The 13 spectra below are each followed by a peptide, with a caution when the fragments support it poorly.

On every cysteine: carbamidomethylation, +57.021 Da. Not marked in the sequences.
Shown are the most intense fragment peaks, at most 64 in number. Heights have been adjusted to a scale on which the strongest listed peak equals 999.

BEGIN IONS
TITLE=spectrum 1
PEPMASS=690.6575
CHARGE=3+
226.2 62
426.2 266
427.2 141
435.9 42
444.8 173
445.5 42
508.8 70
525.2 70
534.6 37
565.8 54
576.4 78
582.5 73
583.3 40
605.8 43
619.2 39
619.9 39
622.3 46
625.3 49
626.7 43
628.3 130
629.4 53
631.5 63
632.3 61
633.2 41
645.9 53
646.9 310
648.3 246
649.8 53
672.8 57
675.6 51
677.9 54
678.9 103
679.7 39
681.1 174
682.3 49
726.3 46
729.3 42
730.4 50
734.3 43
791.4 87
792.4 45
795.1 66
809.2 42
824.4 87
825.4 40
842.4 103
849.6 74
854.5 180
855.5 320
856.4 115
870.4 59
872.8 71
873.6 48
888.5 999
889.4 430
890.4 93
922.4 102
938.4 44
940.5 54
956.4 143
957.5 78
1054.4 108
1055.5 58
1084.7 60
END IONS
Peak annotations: 734.3 y8; 791.4 y9 +G; 888.5 y10 +P; 444.8 y10^2; 508.8 y11^2 +K; 565.8 y12^2 +N; 622.3 y13^2 +L; 672.8 y14^2 +T; 730.4 y15^2 +D; 795.1 y16^2 +E; 726.3 b6; 940.5 b8 +TL; 1054.4 b9 +N; 628.3 b6-H3PO4; 729.3 b7-H3PO4; 842.4 b8-H3PO4; 956.4 b9-H3PO4; 619.9 b12-H3PO4^2; 854.5 b17-H2O^2; 922.4 b8-H2O or y18^2; 792.4 y9 iso1; 889.4 y10 iso1; 1055.5 b9 iso1
Rank 1: RASS[Phospho]EDTLNKPGSASSGVAR 55%; or RAS[Phospho]SEDTLNKPGSASSGVAR 45%
The fragments leave the site open.

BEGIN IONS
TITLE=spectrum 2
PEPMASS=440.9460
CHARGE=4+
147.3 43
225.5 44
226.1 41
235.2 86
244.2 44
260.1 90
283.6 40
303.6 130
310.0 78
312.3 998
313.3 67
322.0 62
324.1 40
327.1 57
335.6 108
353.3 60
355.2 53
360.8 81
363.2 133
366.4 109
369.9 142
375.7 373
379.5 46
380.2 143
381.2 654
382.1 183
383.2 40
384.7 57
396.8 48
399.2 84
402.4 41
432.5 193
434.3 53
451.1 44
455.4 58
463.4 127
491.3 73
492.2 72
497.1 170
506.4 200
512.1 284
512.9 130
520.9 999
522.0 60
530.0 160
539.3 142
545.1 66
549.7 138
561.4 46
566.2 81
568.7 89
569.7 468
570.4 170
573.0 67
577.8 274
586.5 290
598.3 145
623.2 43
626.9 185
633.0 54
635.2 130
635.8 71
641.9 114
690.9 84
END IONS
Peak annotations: 381.2 y3 +PHK; 566.2 y5 +GQ; 623.2 y6 +G; 312.3 y6^2; 369.9 y7^2 +D; 573.0 y10^2 +YEN; 512.1 b7^2; 569.7 b8^2 +D; 598.3 b9^2 +G; 626.9 b10^2 +G; 690.9 b11^2 +Q; 363.2 y3-H2O; 260.1 b4-H3PO4^2; 463.4 b7-H3PO4^2; 520.9 b8-H3PO4^2; 577.8 b10-H3PO4^2; 641.9 b11-H3PO4^2; 382.1 y3 iso1
Rank 1: RRHS[Phospho]YENDGGQPHK 98%
Modified residues: phosphorylation on S4; Backbone bonds with an ion: 6 of 13

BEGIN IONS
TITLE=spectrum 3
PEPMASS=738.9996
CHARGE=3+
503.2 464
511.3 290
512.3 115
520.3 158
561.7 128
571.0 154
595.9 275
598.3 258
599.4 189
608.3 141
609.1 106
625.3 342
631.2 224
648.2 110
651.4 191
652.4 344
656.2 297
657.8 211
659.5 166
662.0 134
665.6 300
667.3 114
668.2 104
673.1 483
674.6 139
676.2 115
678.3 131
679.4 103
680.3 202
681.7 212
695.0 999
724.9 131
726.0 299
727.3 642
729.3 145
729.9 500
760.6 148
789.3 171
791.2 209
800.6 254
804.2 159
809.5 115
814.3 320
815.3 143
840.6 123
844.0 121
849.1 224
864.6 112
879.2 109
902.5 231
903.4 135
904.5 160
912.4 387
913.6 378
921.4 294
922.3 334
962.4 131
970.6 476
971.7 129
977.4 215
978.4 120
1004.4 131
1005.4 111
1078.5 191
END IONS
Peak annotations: 511.3 y5; 598.3 y6 +S; 727.3 y7 +E; 814.3 y8 +S; 977.4 y9 +Y; 1078.5 y10 +T; 608.3 y11^2 +H; 849.1 y15^2; 970.6 y17^2 +NE; 809.5 b13^2; 789.3 b7-H3PO4; 520.3 b9-H3PO4^2; 652.4 b11-H3PO4^2; 512.3 y5 iso1; 815.3 y8 iso1; 978.4 y9 iso1
Rank 1: FKNES[Phospho]NSLHTYSESPAAPR 60%; or FKNESNS[Phospho]LHTYSESPAAPR 35%; or FKNESNSLHT[Phospho]YSESPAAPR 5%
The fragments leave the site open.

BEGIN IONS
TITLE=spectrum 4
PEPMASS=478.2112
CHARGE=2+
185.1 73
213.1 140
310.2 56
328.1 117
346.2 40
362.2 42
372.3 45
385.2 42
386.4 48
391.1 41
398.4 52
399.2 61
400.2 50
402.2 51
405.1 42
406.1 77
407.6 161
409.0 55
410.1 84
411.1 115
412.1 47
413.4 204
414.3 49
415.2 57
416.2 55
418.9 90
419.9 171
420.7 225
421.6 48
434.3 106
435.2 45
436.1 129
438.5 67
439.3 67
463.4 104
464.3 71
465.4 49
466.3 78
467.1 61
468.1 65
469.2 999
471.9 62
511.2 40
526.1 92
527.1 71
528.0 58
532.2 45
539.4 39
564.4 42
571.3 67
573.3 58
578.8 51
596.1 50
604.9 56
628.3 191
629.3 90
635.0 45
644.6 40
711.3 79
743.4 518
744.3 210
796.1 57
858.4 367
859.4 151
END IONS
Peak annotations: 328.1 y2 +T[Phospho]K; 743.4 y6; 858.4 y7 +D; 213.1 b2 +PD; 628.3 b6; 310.2 y2-H2O; 439.3 y3-H2O; 420.7 y7-H2O^2; 711.3 b7-H3PO4; 185.1 a2; 469.2 parent-H2O^2; 629.3 b6 iso1; 744.3 y6 iso1; 859.4 y7 iso1
Rank 1: PDGKTET[Phospho]K 90%
Modified residues: phosphorylation on T7; Backbone bonds with an ion: 3 of 7

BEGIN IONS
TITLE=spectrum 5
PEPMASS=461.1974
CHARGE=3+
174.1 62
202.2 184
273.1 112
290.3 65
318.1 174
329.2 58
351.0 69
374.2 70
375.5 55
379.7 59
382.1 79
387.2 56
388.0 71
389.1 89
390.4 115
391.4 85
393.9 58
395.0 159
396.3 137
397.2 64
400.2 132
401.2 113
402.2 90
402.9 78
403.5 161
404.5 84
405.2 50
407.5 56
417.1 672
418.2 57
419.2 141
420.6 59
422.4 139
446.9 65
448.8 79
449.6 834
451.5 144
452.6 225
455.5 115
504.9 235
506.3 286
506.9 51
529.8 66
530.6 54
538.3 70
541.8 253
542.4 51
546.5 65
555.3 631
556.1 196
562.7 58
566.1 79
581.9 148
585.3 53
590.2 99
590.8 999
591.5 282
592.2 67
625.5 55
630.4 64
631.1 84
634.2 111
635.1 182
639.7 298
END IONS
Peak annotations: 419.2 y3 +EDR; 566.1 y4 +F; 504.9 y7^2 +FKS[Phospho]; 590.8 y9^2 +AT; 634.2 y10^2 +S; 202.2 b2 +NS; 273.1 b3 +A; 374.2 b4 +T; 174.1 a2; 555.3 y8^2 or b10-H3PO4^2; 455.5 parent-H2O^3
Rank 1: NSATFKS[Phospho]FEDR 98%
Modified residues: phosphorylation on S7; Backbone bonds with an ion: 6 of 10

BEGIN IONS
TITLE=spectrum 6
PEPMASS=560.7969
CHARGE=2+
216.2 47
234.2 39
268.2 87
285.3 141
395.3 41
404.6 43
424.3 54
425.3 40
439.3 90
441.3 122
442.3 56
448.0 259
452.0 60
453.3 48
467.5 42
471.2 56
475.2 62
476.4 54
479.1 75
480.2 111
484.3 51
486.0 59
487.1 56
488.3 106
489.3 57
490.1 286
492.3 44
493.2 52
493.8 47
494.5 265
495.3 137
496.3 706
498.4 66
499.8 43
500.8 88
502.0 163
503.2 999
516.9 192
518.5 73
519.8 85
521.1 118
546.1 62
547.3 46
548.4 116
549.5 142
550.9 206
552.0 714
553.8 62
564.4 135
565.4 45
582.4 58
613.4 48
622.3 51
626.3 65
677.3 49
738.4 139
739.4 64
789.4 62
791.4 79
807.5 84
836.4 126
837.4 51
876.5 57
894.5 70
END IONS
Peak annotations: 626.3 y5; 836.4 y7 +PL; 285.3 b2 +KR; 582.4 b5 +PLS; 807.5 b7 +PQ; 216.2 y2-H3PO4; 441.3 y4-H3PO4; 738.4 y7-H3PO4; 894.5 y8-H3PO4; 448.0 y8-H3PO4^2; 268.2 b2-NH3; 564.4 b5-H2O; 789.4 b7-H2O; 876.5 b8-H3PO4; 552.0 parent-H2O^2; 837.4 y7 iso1
Rank 1: KRPLSPQS[Phospho]K 95%
Modified residues: phosphorylation on S8; Backbone bonds with an ion: 4 of 8

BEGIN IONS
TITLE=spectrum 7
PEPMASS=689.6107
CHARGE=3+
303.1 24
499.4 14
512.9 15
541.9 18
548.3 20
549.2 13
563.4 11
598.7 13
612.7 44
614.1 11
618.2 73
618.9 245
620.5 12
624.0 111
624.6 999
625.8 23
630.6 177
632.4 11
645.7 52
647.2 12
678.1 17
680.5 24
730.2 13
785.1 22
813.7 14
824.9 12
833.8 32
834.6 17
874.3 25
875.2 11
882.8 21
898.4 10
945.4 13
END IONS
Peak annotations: 303.1 y2 +QR; 882.8 b15^2; 548.3 b10-H3PO4^2; 612.7 b11-H3PO4^2; 833.8 b15-H3PO4^2
Rank 1: RSVS[Phospho]HGS[Phospho]NHAQNAEEQR 70%; or RS[Phospho]VSHGS[Phospho]NHAQNAEEQR 25%
The fragments leave the site open.

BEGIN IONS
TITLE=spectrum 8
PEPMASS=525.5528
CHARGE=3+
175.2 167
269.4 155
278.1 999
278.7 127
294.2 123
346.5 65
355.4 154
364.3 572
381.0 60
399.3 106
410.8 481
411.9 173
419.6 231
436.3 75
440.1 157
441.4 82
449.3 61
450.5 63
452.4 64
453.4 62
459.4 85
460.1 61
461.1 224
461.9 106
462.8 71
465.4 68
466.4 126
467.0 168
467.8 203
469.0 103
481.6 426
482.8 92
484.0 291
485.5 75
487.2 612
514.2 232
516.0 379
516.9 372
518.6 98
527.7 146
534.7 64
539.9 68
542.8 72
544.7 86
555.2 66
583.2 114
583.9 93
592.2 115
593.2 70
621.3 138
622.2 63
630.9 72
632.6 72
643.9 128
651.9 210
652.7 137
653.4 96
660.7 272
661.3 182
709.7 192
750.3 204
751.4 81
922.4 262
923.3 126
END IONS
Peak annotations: 175.2 y1 +R; 555.2 y4 +SHR; 278.1 y4^2; 364.3 y6^2 +GD; 709.7 y11^2; 294.2 b2 +RH; 527.7 y9-H3PO4^2; 621.3 b5-H3PO4; 750.3 b6-H3PO4; 922.4 b8-H3PO4; 651.9 b11-H3PO4^2; 622.2 b5-H3PO4 iso1; 751.4 b6-H3PO4 iso1; 923.3 b8-H3PO4 iso1
Rank 1: RHES[Phospho]EEGDSHRR 85%; or RHESEEGDS[Phospho]HRR 10%
The fragments leave the site open.
Modified residues: phosphorylation on S4; Backbone bonds with an ion: 5 of 11

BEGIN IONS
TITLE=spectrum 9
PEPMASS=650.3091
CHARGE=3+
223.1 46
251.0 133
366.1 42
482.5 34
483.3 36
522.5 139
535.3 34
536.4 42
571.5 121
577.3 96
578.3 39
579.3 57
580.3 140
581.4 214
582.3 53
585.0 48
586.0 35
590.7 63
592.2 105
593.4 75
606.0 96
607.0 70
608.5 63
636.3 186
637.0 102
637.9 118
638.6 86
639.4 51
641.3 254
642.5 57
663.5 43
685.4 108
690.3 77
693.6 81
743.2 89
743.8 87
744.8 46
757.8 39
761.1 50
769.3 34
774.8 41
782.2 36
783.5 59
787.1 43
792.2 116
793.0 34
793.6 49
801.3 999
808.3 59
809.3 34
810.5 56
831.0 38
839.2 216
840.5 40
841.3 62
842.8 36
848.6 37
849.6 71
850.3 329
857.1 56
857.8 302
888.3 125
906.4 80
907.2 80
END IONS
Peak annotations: 577.3 y5; 690.3 y6 +L; 571.5 y9^2 +RQS[Phospho]; 685.4 y11^2 +LD; 792.2 y13^2 +VD; 850.3 y14^2 +D; 906.4 y15^2 +L; 251.0 b2 +HL; 366.1 b3 +D; 580.3 b5 +VD; 808.3 b7 +LD; 888.3 b15^2; 522.5 y9-H3PO4^2; 636.3 y11-H3PO4^2; 801.3 y14-H3PO4^2; 857.8 y15-H3PO4^2; 581.4 b10-H3PO4^2; 637.9 b11-H3PO4^2; 223.1 a2; 743.2 y12^2 or y13-H3PO4^2; 839.2 b15-H3PO4^2 or y7-H2O; 578.3 y5 iso1; 809.3 b7 iso1
Rank 1: HLDVDLDRQS[Phospho]LSSIDR 95%
Modified residues: phosphorylation on S10; Backbone bonds with an ion: 8 of 15

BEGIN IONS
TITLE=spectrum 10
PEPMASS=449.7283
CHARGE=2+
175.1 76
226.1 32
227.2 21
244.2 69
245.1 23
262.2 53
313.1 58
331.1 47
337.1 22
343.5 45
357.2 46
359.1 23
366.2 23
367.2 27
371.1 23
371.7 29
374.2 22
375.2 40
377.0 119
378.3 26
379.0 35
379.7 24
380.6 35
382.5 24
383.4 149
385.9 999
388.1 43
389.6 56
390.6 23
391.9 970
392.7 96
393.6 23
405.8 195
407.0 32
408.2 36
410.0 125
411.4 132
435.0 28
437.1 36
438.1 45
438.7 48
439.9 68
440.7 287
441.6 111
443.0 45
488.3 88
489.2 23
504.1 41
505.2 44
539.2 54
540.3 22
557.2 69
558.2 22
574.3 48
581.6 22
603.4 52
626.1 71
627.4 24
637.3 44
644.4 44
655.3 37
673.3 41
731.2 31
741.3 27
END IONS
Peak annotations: 175.1 y1 +R; 262.2 y2 +S; 375.2 y3 +L; 488.3 y4 +L; 655.3 y5 +S[Phospho]; 644.4 y6-H3PO4; 226.1 b2-H2O; 440.7 parent-H2O^2; 489.2 y4 iso1
Rank 1: RSS[Phospho]LLSR 85%; or RS[Phospho]SLLSR 10%
The fragments leave the site open.
Modified residues: phosphorylation on S3; Backbone bonds with an ion: 5 of 6

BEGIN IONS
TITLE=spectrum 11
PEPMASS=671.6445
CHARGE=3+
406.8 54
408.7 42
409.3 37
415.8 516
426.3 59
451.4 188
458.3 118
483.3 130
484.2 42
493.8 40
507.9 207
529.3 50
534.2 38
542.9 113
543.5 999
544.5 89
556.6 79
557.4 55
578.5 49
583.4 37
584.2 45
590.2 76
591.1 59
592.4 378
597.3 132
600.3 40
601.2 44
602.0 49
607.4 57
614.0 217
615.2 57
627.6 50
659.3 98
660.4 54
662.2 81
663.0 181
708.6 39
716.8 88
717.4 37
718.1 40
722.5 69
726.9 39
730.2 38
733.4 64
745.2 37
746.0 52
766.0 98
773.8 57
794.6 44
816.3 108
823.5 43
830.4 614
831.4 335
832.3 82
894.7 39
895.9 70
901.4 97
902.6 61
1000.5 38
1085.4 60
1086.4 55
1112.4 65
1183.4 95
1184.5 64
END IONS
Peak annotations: 426.3 y4; 483.3 y5 +G; 733.4 y7 +YS; 830.4 y8 +P; 415.8 y8^2; 901.4 y9 +A; 451.4 y9^2; 1000.5 y10 +V; 597.3 y18^3; 718.1 b7; 1112.4 b11; 1183.4 b12 +A; 592.4 b12^2; 722.5 b14^2 +PY; 766.0 b15^2 +S; 816.3 b9-H3PO4; 458.3 b10-H3PO4^2; 1085.4 b12-H3PO4; 543.5 b12-H3PO4^2; 745.2 b16-H3PO4^2; 773.8 b17-H3PO4^2; 716.8 y14^2 or b15-H3PO4^2; 484.2 y5 iso1; 831.4 y8 iso1; 902.6 y9 iso1; 1184.5 b12 iso1
Rank 1: GS[Phospho]PDGSHPVVVAPYSGGPPR 85%; or GSPDGS[Phospho]HPVVVAPYSGGPPR 10%
The fragments leave the site open.
Modified residues: phosphorylation on S2; Backbone bonds with an ion: 9 of 19

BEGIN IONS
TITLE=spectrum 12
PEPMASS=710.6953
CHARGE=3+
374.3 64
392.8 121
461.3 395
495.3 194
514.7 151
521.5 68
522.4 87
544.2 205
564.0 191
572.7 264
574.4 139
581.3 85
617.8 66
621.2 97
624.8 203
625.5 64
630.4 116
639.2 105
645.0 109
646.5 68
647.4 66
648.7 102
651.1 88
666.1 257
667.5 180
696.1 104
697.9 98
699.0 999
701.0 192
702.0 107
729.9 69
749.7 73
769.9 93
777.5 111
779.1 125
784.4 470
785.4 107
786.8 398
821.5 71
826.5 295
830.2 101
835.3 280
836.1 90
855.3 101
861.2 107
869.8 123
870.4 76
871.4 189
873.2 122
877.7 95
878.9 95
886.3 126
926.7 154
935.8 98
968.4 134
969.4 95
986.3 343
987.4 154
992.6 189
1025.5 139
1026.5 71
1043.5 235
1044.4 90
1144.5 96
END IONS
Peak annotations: 374.3 y3 +LNK; 461.3 y4 +S; 574.4 y5 +L; 784.4 y7 +PL; 871.4 y8 +S; 1043.5 y10 +GD; 522.4 y10^2; 873.2 b7; 544.2 b9^2 +LT; 630.4 b11^2 +GD; 835.3 b15^2; 639.2 b5-H2O; 855.3 b7-H2O; 495.3 b9-H3PO4^2; 581.3 b11-H3PO4^2; 624.8 b12-H3PO4^2; 729.9 b14-H3PO4^2; 786.8 b15-H3PO4^2; 826.5 b15-H2O^2; 830.2 b16-H3PO4^2; 572.7 b10^2 or y11^2; 779.1 b14^2 or y15-H2O^2; 968.4 b8-H2O or y9-H2O; 986.3 b8 or y9; 992.6 b18^2 or y18-H2O^2; 1144.5 b10 or y11; 785.4 y7 iso1; 1044.4 y10 iso1
Rank 1: KLS[Phospho]FTESLTGDSPLLSLNK 60%; or KLSFTES[Phospho]LTGDSPLLSLNK 20%; or KLSFT[Phospho]ESLTGDSPLLSLNK 15%
The fragments leave the site open.

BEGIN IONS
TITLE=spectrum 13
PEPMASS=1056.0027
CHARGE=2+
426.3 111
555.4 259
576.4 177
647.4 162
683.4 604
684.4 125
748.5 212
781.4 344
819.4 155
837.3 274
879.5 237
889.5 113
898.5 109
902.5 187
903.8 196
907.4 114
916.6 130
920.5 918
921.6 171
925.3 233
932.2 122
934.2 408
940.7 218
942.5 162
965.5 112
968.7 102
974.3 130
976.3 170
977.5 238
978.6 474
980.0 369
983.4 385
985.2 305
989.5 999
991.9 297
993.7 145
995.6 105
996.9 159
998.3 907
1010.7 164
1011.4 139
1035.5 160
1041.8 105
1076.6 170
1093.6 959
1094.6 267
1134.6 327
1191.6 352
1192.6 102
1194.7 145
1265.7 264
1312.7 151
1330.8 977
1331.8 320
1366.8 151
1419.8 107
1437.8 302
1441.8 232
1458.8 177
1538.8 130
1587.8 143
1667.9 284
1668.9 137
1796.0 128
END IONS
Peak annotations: 576.4 y5; 647.4 y6 +A; 748.5 y7 +T; 819.4 y8 +A; 920.5 y9 +T; 1035.5 y10 +D; 1134.6 y11 +V; 1330.8 y13 +PV; 1458.8 y14 +Q; 1587.8 y15 +E; 781.4 b6; 977.5 b8 +PV; 1076.6 b9 +V; 1191.6 b10 +D; 902.5 y9-H2O; 1312.7 y13-H2O; 1441.8 y14-NH3; 426.3 b4-H3PO4; 555.4 b5-H3PO4; 683.4 b6-H3PO4; 879.5 b8-H3PO4; 978.6 b9-H3PO4; 1093.6 b10-H3PO4; 1194.7 b11-H3PO4; 1265.7 b12-H3PO4; 1366.8 b13-H3PO4; 1437.8 b14-H3PO4; 1538.8 b15-H3PO4; 1667.9 b16-H3PO4; 1796.0 b17-H3PO4; 898.5 b17-H3PO4^2; 934.2 b18-H3PO4^2; 684.4 b6-H3PO4 iso1; 921.6 y9 iso1; 1094.6 b10-H3PO4 iso1; 1192.6 b10 iso1; 1331.8 y13 iso1; 1668.9 b16-H3PO4 iso1
Rank 1: RS[Phospho]LSEQPVVDTATATEQAK 85%; or RSLS[Phospho]EQPVVDTATATEQAK 15%
The fragments leave the site open.
Modified residues: phosphorylation on S2; Backbone bonds with an ion: 10 of 18

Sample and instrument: The sample originates from Mus musculus. Recorded on LTQ Orbitrap Elite. Fragment masses are of low resolution, good to about 0.5 m/z.